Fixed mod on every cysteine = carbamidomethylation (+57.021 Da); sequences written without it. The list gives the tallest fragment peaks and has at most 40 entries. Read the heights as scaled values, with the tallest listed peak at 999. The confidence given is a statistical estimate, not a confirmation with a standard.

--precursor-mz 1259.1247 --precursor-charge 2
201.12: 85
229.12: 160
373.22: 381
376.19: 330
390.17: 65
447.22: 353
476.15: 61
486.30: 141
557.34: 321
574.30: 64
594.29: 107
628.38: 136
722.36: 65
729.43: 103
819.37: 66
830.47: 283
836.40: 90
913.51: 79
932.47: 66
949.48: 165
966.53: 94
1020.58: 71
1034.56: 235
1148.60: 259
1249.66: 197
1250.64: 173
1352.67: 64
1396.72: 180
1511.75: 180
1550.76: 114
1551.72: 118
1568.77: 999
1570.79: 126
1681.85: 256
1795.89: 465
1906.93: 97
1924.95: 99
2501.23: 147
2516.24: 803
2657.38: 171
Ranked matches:
1. DLFAFQNLGDFTNGFTTAAIRPT (firm, 98%)
Chemical formula: C115H169N29O35; Calculated monoisotopic mass: 2516.2336 Da; Intensity explained: 73%; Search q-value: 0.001; Protein match: alpha-galactosidase (NEMVEDRAFT_v1g220553, A7T0R0); Order not fixed by the main ion series: D1-L2, G14-F15, R21-T23
Explained peaks:
201.12: 85 a2
229.12: 160 b2
373.22: 381 y3
376.19: 330 b3
390.17: 65 int FQN
447.22: 353 b4
476.15: 61 none
486.30: 141 y4
557.34: 321 y5
574.30: 64 none
594.29: 107 b5
628.38: 136 y6
722.36: 65 b6
729.43: 103 y7
819.37: 66 b7-NH3
830.47: 283 y8
836.40: 90 b7
913.51: 79 none
932.47: 66 none
949.48: 165 b8
966.53: 94 none
1020.58: 71 none
1034.56: 235 y10
1148.60: 259 y11
1249.66: 197 y12
1250.64: 173 none
1352.67: 64 none
1396.72: 180 y13
1511.75: 180 y14
1550.76: 114 y15-H2O
1551.72: 118 none
1568.77: 999 y15
1570.79: 126 none
1681.85: 256 y16
1795.89: 465 y17
1906.93: 97 y18-NH3
1924.95: 99 none
2501.23: 147 none
2516.24: 803 none
2657.38: 171 none

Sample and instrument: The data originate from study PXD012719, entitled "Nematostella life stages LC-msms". Sample source (organism): Nematostella vectensis. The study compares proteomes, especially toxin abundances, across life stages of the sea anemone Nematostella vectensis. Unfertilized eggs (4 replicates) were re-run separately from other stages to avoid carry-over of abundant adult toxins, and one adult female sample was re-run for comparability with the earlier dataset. Cleaved with trypsin. Data acquired on Q Exactive. The peak lists were processed by MaxQuant, which moves fragments of known charge to their 1+ m/z.